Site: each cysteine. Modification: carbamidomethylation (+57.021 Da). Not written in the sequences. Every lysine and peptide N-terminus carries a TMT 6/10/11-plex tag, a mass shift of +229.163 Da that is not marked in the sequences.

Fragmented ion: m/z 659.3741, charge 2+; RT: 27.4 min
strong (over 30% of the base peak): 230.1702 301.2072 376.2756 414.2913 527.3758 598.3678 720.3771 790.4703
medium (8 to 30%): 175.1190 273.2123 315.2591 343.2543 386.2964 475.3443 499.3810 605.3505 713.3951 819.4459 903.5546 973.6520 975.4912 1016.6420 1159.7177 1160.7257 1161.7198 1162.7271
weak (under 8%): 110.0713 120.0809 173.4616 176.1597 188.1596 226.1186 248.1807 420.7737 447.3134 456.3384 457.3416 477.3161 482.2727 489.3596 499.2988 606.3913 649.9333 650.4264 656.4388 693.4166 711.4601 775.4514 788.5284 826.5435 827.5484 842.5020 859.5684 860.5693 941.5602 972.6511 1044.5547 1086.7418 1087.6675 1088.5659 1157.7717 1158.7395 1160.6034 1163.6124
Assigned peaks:
175.12: y1+ +R
499.30: y4+ +PQV
598.37: y5+ +V
713.40: y6+ +D
975.49: y8+ +FD
343.25: b1+ +L
605.35: b3+ +FD
720.38: b4+ +D
819.45: b5+ +V
1044.55: b7+ +PQ
482.27: y4-NH3+
315.26: a1+
120.08: Imm-F
230.17: whole tag
Hits:
1. LFDDVPQVR - 99%
Monoisotopic mass: 1316.7291 Da | Precursor error: +3.4 ppm | Share of listed intensity explained: 27% | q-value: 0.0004 | Protein: Dynein axonemal assembly factor 5 (DNAAF5, Q86Y56) | Protein positions: 254-262 | Observed mass: 1316.734 Da
Likely interfering peptide: ALLPSMVK (2+, m/z 658.92): y1+ 376.28, b2+ 414.29, y2+ 475.34, b3+ 527.38, y4+ 693.42, b5+ 711.46, y5+ 790.47, b6+ 842.50, y6+ 903.55, y7+ 1016.64

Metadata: Sample origin: Homo sapiens. The sample: material: sperm from semen; clinical group: normal. Digestion: trypsin. Recorded with HCD fragmentation (instrument: Orbitrap Fusion).